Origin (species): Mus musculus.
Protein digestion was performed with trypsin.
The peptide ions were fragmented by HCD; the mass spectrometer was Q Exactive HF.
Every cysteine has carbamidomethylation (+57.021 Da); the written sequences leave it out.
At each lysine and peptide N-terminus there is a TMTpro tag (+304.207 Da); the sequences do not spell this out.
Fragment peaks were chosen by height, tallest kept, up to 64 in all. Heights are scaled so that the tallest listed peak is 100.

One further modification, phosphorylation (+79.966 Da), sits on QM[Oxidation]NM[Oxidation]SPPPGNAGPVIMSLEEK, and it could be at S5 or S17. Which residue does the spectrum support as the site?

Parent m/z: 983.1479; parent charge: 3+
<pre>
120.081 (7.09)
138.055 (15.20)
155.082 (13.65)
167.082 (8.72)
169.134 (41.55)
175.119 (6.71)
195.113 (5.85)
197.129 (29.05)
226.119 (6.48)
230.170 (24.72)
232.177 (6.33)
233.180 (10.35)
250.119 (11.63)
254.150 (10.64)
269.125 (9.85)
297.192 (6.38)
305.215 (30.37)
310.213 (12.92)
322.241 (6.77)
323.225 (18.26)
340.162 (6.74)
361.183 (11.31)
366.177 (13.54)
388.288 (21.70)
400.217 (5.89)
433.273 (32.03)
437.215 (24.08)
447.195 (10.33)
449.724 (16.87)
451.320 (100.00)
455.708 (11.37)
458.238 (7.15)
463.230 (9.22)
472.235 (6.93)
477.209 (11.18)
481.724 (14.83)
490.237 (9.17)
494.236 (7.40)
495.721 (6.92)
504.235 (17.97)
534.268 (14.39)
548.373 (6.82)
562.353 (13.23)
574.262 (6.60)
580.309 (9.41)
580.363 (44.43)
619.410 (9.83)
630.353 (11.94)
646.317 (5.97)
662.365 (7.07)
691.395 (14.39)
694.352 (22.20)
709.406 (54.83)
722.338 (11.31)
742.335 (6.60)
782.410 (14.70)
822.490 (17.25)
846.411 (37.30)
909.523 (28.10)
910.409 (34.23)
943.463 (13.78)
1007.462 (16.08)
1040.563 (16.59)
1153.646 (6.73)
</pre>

With the modification on S5 there is a fit to y5 at 909.523, y6 at 1040.563 and y7 at 1153.646; with it on S17 there is not. Site: S5. Peptide: QM[Oxidation]NM[Oxidation]S[Phospho]PPPGNAGPVIMSLEEK.

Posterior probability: 99%
Fragment ions:
m/z 226.119: int(AGP)
m/z 254.150: int(GPV)
m/z 269.125: int(PGN)
m/z 305.215: whole tag
m/z 310.213: int(PVI)
m/z 340.162: int(PGNA)
m/z 366.177: int(PPGN)
m/z 433.273: b1
m/z 437.215: int(PPGNA)
m/z 451.320: y1
m/z 463.230: int(PPPGN)
m/z 494.236: int(PPGNAG)
m/z 534.268: int(PPPGNA)
m/z 562.353: y2-H2O
m/z 580.309: b2
m/z 580.363: y2
m/z 630.353: b3-CH4SO
m/z 691.395: y3-H2O
m/z 694.352: b3
m/z 709.406: y3
m/z 822.490: y4
m/z 909.523: y5
m/z 910.409: b5-H3PO4
m/z 1007.462: b6-H3PO4
m/z 1040.563: y6
m/z 1153.646: y7